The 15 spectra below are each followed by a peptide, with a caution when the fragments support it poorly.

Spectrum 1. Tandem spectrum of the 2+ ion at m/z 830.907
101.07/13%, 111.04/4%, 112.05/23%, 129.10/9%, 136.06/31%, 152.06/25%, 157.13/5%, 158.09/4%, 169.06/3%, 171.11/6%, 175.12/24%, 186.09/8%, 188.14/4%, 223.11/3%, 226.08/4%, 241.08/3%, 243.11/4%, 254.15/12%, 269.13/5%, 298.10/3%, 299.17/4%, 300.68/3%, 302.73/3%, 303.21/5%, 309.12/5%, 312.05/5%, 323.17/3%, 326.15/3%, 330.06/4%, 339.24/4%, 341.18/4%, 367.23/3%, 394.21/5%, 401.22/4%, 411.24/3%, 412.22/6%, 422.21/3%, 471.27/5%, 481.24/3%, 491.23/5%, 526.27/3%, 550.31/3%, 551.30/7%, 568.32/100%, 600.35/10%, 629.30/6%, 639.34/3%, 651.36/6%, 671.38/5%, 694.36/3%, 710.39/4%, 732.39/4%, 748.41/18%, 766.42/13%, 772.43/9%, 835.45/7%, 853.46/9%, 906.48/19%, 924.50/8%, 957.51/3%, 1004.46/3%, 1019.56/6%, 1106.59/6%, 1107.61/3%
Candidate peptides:
#1 LGQGTSIAS(ph)PTPPAQR: 90%
Mods: phosphorylation on S9; Matched intensity: 50%; Measured neutral mass: 1659.799 Da; Stretches of unproven order: L1-G2, G4-I7, A8-S9, P10-T11, P13-Q15
Labelled peaks: 101.07 imm. Q | 158.09 y1-NH3 | 171.11 b2 | 175.12 y1 | 186.09 internal-GQ | 243.11 internal-GQG | 299.17 b3 | 394.21 internal-PPAQ | 471.27 y4 | 526.27 b6-H2O | 551.30 y5-NH3 | 568.32 y5 | 639.34 b7-H2O | 651.36 y6-H2O | 710.39 b8-H2O | 748.41 y7-H2O | 766.42 y7 | 835.45 y8-H3PO4 | 906.48 y9-H3PO4 | 1004.46 y9 | 1019.56 y10-H3PO4 | 1106.59 y11-H3PO4

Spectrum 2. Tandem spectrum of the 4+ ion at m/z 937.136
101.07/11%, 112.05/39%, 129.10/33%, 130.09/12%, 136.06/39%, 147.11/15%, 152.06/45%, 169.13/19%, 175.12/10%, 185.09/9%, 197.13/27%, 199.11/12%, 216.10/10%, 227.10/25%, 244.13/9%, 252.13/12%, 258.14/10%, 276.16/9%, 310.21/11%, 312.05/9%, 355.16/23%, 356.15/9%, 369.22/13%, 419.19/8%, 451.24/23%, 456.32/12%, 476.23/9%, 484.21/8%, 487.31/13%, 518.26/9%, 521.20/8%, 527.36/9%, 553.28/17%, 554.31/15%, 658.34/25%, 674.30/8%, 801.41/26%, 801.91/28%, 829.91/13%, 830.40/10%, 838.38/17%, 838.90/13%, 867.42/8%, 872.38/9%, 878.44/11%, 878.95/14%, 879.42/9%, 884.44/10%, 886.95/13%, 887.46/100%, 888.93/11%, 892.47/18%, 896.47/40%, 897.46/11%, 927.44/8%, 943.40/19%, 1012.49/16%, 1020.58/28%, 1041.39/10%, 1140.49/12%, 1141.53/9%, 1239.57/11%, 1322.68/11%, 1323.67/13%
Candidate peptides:
#1 SKLEAEPEQPEEEEEKPEQEAAVAS(ph)ES(ph)EAEEK: 90%
Mods: phosphorylation on S25 and phosphorylation on S27; Matched intensity: 18%; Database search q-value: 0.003; Measured neutral mass: 3744.515 Da; Stretches of unproven order: S1-E6, P7-E8, P10-E28, A29-E30
Labelled peaks: 101.07 imm. Q | 129.10 y1-H2O | 130.09 y1-NH3 | 147.11 y1 | 199.11 b2-NH3 | 258.14 y2-H2O | 276.16 y2 | 476.23 y4 | 521.20 y9-H3PO4(2+) | 658.34 b6 | 674.30 y6-H3PO4 | 867.42 b8-NH3 | 884.44 b8 | 1012.49 b9 | 1041.39 y9-H3PO4

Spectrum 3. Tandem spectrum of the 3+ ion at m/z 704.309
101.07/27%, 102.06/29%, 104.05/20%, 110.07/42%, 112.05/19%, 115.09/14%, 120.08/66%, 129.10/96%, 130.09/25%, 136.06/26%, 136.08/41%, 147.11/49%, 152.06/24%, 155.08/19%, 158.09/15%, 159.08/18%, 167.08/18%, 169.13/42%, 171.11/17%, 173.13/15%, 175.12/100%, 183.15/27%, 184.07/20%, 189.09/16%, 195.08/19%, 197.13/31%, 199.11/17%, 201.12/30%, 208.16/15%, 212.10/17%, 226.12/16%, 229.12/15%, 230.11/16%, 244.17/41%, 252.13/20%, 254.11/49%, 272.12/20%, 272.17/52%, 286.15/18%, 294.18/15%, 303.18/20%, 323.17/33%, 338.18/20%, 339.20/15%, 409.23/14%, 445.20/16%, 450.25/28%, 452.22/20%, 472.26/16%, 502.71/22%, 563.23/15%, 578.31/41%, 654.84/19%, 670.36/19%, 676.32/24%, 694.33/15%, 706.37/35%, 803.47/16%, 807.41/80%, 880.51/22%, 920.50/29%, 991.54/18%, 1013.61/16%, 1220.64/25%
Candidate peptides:
#1 QGS(ph)LTGES(ph)LSALTQQFQR: 20%
#2 QGS(ph)LTGESLS(ph)ALTQQFQR: 20%
#3 QGSLT(ph)GES(ph)LSALTQQFQR: 15%
#4 QGSLT(ph)GESLS(ph)ALTQQFQR: 15%
Measured neutral mass: 2109.905 Da
Labelled peaks for the first candidate: 101.07 a1 | 102.06 imm. E | 120.08 imm. F | 158.09 a2 | 175.12 y1 | 286.15 y2-NH3 | 303.18 y2 | 450.25 y3 | 578.31 y4 | 706.37 y5 | 807.41 y6 | 920.50 y7 | 991.54 y8

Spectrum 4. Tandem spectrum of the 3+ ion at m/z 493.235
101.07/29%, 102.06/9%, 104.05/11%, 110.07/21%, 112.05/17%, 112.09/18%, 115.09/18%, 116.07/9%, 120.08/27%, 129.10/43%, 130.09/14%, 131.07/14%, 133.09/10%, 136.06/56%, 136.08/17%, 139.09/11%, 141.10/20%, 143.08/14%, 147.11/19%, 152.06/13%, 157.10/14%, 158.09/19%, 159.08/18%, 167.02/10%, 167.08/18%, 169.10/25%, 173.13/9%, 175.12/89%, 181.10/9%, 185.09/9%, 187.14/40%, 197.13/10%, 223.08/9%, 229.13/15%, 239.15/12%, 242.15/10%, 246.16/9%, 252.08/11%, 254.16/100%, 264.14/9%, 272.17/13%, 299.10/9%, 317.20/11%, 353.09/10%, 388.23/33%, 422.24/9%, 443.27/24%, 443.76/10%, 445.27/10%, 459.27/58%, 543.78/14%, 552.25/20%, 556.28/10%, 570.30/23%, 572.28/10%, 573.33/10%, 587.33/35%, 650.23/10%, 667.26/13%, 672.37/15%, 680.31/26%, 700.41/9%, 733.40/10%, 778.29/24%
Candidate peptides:
#1 RPS(ph)NDQLQAAAAR: 99%
Mods: phosphorylation on S3; Matched intensity: 42%; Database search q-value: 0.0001; Measured neutral mass: 1476.683 Da; Stretches of unproven order: R1-P2, S3-D5
Labelled peaks: 101.07 imm. Q | 112.09 imm. R-NH3 | 158.09 y1-NH3 | 175.12 y1 | 229.13 y2-NH3 | 246.16 y2 | 254.16 b2 | 317.20 y3 | 388.23 y4 | 459.27 y5 | 552.25 b5-H3PO4 | 570.30 y6-NH3 | 587.33 y6 | 650.23 b5 | 680.31 b6-H3PO4 | 700.41 y7 | 778.29 b6

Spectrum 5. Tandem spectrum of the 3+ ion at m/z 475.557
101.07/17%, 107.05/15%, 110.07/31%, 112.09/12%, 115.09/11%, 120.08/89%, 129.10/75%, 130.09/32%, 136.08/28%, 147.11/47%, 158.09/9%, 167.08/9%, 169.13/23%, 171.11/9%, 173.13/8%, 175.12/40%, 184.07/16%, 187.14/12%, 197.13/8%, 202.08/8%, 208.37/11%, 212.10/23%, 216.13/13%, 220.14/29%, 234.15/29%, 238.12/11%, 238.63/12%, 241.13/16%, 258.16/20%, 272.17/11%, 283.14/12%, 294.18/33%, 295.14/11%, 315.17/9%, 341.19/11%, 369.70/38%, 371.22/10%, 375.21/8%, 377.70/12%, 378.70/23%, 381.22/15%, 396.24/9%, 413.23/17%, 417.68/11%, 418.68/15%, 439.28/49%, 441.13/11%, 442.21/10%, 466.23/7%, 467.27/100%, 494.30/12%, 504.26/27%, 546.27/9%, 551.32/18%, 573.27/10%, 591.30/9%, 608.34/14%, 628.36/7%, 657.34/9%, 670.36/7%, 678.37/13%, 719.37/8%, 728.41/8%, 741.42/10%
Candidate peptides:
#1 TRT(ph)YSQNSLFK: 65%
#2 TRTYS(ph)QNSLFK: 30%
Measured neutral mass: 1423.649 Da
Labelled peaks for the first candidate: 101.07 imm. Q | 112.09 imm. R-NH3 | 120.08 imm. F | 129.10 y1-H2O | 130.09 y1-NH3 | 136.08 imm. Y | 147.11 y1 | 241.13 b2-NH3 | 258.16 b2 | 294.18 y2 | 315.17 internal-NSL | 341.19 b3-H3PO4 | 494.30 y4 | 504.26 b4-H3PO4 | 608.34 y5 | 719.37 y6-NH3

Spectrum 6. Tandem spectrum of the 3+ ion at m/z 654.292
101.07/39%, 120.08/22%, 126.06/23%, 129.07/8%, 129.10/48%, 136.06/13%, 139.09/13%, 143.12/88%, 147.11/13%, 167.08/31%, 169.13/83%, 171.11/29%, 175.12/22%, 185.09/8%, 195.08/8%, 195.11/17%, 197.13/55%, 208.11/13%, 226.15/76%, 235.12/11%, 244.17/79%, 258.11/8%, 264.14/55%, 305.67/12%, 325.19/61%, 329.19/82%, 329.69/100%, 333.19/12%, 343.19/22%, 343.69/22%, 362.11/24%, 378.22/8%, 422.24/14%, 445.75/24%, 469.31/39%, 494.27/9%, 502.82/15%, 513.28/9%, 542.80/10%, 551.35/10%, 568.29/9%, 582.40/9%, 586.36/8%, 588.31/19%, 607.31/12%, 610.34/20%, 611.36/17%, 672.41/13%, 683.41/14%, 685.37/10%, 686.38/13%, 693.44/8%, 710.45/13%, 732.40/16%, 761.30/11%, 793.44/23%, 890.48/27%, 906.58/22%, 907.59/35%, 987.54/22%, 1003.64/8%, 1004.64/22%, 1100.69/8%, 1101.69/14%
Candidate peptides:
#1 S(ph)STMGADFPPPPSPHSLR: 35%
#2 SS(ph)TMGADFPPPPSPHSLR: 30%
#3 SST(ph)MGADFPPPPSPHSLR: 25%
Measured neutral mass: 1959.854 Da
Labelled peaks for the first candidate: 120.08 imm. F | 175.12 y1 | 258.11 b3-H3PO4 | 445.75 y8(2+) | 494.27 y9(2+) | 542.80 y10(2+) | 793.44 y7 | 890.48 y8 | 987.54 y9

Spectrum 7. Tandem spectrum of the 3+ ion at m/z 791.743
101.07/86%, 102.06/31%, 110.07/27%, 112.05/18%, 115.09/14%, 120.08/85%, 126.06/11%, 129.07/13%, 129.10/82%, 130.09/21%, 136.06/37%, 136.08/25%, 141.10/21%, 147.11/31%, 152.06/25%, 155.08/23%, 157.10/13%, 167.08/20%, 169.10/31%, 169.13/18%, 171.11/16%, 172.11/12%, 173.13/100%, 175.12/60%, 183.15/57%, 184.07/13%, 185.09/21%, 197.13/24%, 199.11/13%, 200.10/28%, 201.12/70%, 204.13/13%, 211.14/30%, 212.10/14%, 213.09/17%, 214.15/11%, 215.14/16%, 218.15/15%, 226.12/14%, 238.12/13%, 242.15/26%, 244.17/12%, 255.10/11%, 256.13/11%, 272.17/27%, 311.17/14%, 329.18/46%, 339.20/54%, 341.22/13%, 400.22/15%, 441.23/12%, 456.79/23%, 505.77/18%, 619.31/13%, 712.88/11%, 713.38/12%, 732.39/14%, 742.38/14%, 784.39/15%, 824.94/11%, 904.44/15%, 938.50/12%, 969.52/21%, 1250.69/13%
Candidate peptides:
#1 SLQAPIQLSSPAIPRPSSS(ph)SAAK: 25%
#2 SLQAPIQLSSPAIPRPSS(ph)SSAAK: 25%
#3 SLQAPIQLSSPAIPRPS(ph)SSSAAK: 20%
#4 SLQAPIQLSSPAIPRPSSSS(ph)AAK: 15%
Measured neutral mass: 2372.207 Da
Labelled peaks for the first candidate: 101.07 imm. Q | 129.10 y1-H2O | 130.09 y1-NH3 | 147.11 y1 | 173.13 a2 | 201.12 b2 | 218.15 y2 | 238.12 internal-SPA-H2O | 256.13 internal-SPA | 311.17 b3-H2O | 329.18 b3 | 339.20 internal-PIQ | 400.22 b4 | 619.31 y7-H3PO4 | 712.88 y15-H3PO4(2+) | 713.38 y15-H3PO4(2+)+i | 969.52 y10-H3PO4 | 1250.69 y13-H3PO4

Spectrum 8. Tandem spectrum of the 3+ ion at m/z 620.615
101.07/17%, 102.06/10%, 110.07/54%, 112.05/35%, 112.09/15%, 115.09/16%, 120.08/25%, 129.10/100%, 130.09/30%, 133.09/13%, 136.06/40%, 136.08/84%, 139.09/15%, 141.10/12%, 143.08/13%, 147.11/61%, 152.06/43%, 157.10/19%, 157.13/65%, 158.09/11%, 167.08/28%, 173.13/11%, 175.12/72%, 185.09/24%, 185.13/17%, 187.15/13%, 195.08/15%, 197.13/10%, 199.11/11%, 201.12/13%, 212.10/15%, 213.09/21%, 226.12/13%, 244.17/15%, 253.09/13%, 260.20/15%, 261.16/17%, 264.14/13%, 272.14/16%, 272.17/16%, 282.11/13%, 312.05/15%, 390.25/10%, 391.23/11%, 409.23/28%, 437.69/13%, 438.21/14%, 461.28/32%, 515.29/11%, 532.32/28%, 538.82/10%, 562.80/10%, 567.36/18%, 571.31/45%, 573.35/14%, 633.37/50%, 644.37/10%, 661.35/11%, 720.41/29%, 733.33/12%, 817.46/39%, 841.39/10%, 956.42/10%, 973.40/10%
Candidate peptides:
#1 DPS(ph)PSHDINPSTAASKR: 90%
#2 DPSPS(ph)HDINPSTAASKR: 5%
Mods: phosphorylation on S3; Matched intensity: 30%; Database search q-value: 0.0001; Measured neutral mass: 1858.823 Da; Stretches of unproven order: D1-P2, S3-N9, S15-K16
Labelled peaks for the first candidate: 110.07 imm. H | 112.09 imm. R-NH3 | 158.09 y1-NH3 | 175.12 y1 | 185.09 a2 | 195.08 b2-H2O | 213.09 b2 | 282.11 b3-H3PO4 | 390.25 y3 | 409.23 y8(2+) | 461.28 y4 | 515.29 y5-NH3 | 532.32 y5 | 633.37 y6 | 720.41 y7 | 817.46 y8

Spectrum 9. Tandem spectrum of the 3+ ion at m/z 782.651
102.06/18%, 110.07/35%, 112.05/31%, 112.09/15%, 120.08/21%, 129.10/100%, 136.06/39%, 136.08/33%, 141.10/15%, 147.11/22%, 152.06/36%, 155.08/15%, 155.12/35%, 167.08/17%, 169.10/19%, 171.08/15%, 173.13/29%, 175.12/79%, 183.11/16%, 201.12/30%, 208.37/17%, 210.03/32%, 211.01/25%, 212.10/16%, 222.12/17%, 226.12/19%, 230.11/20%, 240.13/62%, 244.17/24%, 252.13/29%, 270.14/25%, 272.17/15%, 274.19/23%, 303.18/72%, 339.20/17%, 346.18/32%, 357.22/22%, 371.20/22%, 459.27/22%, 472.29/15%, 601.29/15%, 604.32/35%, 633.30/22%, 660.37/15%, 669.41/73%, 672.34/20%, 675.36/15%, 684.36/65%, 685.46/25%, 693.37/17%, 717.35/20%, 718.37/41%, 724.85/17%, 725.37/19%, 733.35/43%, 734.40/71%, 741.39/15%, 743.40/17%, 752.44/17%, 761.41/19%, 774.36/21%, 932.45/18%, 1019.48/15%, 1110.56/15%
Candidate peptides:
#1 DTSHGIY(ph)EQSEVEDSAEDVR: 45%
#2 DTS(ph)HGIYEQSEVEDSAEDVR: 5%
Measured neutral mass: 2344.931 Da
Labelled peaks for the first candidate: 102.06 imm. E | 110.07 imm. H | 112.09 imm. R-NH3 | 136.08 imm. Y | 175.12 y1 | 274.19 y2 | 371.20 y3-H2O | 1019.48 y9

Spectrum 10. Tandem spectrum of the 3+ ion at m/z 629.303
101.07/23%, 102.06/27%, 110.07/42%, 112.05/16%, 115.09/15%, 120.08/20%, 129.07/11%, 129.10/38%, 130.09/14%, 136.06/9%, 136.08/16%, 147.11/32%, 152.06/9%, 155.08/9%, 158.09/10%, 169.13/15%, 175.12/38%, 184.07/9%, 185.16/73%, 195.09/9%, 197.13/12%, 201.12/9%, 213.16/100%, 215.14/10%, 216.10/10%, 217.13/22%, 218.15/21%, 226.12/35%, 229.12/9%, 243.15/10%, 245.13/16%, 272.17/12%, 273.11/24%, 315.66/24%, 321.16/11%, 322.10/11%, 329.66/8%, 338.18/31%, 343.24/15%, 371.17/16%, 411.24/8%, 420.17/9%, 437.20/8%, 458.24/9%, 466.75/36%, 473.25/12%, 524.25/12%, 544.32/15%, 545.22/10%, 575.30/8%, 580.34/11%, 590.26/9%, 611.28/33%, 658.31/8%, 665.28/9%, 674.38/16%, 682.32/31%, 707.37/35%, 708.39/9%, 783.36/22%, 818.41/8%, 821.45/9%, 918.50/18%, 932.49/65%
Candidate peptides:
#1 KNS(ph)VTTEQPFVELDAK: 45%
#2 KNSVT(ph)TEQPFVELDAK: 25%
#3 KNSVTT(ph)EQPFVELDAK: 25%
Measured neutral mass: 1884.887 Da
Labelled peaks for the first candidate: 101.07 imm. Q | 102.06 imm. E | 120.08 imm. F | 129.10 y1-H2O | 130.09 y1-NH3 | 147.11 y1 | 201.12 y2-NH3 | 218.15 y2 | 226.12 b2-NH3 | 243.15 b2 | 411.24 b4-H3PO4 | 575.30 y5 | 674.38 y6 | 821.45 y7 | 918.50 y8

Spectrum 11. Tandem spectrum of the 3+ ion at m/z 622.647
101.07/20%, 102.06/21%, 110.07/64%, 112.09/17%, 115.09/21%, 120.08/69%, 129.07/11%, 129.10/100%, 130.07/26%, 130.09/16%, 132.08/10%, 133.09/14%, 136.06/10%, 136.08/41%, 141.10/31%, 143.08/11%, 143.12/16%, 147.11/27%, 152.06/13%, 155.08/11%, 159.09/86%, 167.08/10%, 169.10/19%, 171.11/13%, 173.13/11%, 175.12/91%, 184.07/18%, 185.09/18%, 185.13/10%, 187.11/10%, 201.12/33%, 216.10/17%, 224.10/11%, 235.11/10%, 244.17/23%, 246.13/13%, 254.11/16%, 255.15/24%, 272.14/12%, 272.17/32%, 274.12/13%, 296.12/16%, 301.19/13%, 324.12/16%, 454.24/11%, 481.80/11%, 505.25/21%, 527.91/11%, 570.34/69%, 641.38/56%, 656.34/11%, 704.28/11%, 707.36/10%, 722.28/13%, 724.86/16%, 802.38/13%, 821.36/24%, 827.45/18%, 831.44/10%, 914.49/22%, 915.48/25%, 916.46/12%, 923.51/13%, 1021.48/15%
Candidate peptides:
#1 RDS(ph)LTSVLSWAGLQPR: 75%
#2 RDSLT(ph)SVLSWAGLQPR: 15%
#3 RDSLTS(ph)VLSWAGLQPR: 5%
Measured neutral mass: 1864.919 Da
Labelled peaks for the first candidate: 101.07 imm. Q | 112.09 imm. R-NH3 | 159.09 imm. W | 175.12 y1 | 255.15 y2-NH3 | 272.14 b2 | 272.17 y2 | 454.24 b4-H3PO4 | 570.34 y5 | 641.38 y6 | 722.28 b6-H2O | 821.36 b7-H2O | 827.45 y7 | 914.49 y8 | 1021.48 b9-H2O

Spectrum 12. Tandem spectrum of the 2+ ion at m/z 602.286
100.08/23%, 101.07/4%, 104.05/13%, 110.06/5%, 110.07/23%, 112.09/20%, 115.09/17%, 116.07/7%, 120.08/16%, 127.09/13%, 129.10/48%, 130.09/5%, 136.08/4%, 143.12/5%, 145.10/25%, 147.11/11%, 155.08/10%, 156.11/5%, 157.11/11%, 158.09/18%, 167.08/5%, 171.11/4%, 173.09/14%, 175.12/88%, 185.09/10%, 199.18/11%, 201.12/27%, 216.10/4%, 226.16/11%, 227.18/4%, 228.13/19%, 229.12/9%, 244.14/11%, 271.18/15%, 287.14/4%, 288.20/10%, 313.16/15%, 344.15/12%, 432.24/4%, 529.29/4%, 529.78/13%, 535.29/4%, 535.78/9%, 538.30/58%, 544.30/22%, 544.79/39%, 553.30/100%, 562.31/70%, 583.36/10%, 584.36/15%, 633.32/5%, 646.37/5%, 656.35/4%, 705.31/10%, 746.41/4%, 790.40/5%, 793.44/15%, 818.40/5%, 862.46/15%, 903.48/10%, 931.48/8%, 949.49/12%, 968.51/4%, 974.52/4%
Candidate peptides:
#1 RSS(ph)FGGMLLR: 98%
Mods: phosphorylation on S3; Matched intensity: 38%; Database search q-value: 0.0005; Measured neutral mass: 1202.557 Da; Stretches of unproven order: R1-S2, G5-L8
Labelled peaks: 104.05 imm. M | 112.09 imm. R-NH3 | 120.08 imm. F | 157.11 y1-H2O | 158.09 y1-NH3 | 175.12 y1 | 244.14 b2 | 271.18 y2-NH3 | 288.20 y2 | 313.16 b3-H3PO4 | 553.30 parent-H3PO4(2+) | 646.37 y6 | 705.31 b7-H3PO4 | 793.44 y7 | 818.40 b8-H3PO4 | 862.46 y8-H3PO4 | 931.48 b9-H3PO4 | 949.49 y9-H3PO4

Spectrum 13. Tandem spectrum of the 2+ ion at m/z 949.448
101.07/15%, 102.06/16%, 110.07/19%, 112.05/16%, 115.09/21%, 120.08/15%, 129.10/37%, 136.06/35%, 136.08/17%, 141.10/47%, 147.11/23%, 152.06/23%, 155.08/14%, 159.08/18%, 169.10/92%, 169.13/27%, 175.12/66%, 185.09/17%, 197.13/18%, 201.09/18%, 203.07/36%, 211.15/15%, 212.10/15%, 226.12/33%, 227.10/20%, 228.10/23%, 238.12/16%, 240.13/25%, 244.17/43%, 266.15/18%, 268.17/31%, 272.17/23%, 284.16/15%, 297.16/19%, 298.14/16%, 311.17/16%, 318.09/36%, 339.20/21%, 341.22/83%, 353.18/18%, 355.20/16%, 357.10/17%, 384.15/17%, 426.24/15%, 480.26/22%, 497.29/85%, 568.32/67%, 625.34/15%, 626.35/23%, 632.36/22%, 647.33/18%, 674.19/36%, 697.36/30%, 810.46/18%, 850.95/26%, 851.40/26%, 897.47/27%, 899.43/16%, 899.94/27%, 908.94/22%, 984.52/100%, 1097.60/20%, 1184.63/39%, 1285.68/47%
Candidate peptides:
#1 ASS(ph)SSITSISSIEAPGPAR: 35%
#2 ASSS(ph)SITSISSIEAPGPAR: 35%
#3 ASSSS(ph)ITSISSIEAPGPAR: 25%
Measured neutral mass: 1896.881 Da
Labelled peaks for the first candidate: 102.06 imm. E | 159.08 b2 | 175.12 y1 | 226.12 internal-APG | 228.10 b3-H3PO4 | 298.14 internal-EAP | 480.26 y5-NH3 | 497.29 y5 | 568.32 y6 | 697.36 y7 | 810.46 y8 | 897.47 y9 | 984.52 y10 | 1097.60 y11 | 1184.63 y12 | 1285.68 y13

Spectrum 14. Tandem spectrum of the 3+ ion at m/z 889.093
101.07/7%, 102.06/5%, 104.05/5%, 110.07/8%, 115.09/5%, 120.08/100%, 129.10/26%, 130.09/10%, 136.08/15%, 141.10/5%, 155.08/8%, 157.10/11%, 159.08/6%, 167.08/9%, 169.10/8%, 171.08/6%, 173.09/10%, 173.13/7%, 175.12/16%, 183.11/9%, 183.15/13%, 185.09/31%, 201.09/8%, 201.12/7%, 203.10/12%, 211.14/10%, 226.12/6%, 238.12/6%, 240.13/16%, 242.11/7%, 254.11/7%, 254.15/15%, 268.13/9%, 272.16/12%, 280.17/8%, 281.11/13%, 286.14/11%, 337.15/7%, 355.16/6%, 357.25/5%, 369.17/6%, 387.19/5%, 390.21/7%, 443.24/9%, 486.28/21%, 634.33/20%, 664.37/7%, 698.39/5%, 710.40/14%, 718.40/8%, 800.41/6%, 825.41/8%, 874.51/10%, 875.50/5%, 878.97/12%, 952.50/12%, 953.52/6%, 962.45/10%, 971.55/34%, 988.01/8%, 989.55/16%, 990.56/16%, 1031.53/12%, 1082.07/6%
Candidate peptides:
#1 TTTTTSAFSSFPAIRPTPS(ph)PFASGR: 75%
#2 TTTTTSAFSSFPAIRPT(ph)PSPFASGR: 10%
Measured neutral mass: 2664.257 Da
Labelled peaks for the first candidate: 120.08 imm. F | 175.12 y1 | 185.09 b2-H2O | 203.10 b2 | 286.14 b3-H2O | 387.19 b4-H2O | 390.21 y4 | 634.33 y6 | 718.40 y14-H3PO4(2+) | 800.41 y8-H3PO4 | 825.41 b16-NH3(2+) | 878.97 y17-H3PO4(2+) | 952.50 y18-H3PO4(2+) | 988.01 y19-H3PO4(2+) | 1031.53 y20-H3PO4(2+) | 1082.07 y21-H3PO4(2+)

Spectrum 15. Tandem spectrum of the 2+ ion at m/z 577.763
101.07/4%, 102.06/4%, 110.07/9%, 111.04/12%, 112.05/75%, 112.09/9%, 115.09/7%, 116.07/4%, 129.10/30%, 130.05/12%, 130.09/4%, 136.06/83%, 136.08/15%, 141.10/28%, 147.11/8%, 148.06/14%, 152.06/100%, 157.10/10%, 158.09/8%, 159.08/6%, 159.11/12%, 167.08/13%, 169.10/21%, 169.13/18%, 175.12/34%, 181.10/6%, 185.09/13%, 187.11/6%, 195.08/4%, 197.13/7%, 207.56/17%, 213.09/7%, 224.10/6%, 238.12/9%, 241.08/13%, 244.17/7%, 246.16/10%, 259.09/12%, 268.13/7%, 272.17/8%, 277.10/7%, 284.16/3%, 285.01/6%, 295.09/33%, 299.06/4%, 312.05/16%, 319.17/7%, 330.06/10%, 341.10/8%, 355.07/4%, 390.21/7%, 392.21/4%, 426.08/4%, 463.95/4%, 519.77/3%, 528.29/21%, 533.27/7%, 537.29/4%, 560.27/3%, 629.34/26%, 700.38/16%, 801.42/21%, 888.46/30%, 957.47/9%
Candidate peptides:
#1 APSTAGS(ph)LAGSR: 98%
Mods: phosphorylation on S7; Matched intensity: 23%; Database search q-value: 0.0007; Measured neutral mass: 1153.511 Da; Stretches of unproven order: A1-P2, S3-L8, G10-S11
Labelled peaks: 112.09 imm. R-NH3 | 141.10 a2 | 158.09 y1-NH3 | 169.10 b2 | 175.12 y1 | 238.12 b3-H2O | 319.17 y3 | 390.21 y4 | 629.34 y7-H3PO4 | 700.38 y8-H3PO4 | 801.42 y9-H3PO4 | 888.46 y10-H3PO4

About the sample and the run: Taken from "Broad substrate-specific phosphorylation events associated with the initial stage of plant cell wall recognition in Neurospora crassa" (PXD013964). Sample origin: Neurospora crassa. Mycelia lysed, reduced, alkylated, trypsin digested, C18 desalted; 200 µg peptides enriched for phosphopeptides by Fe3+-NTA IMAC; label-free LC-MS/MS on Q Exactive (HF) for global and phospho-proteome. Proteins were subjected to digestion with trypsin.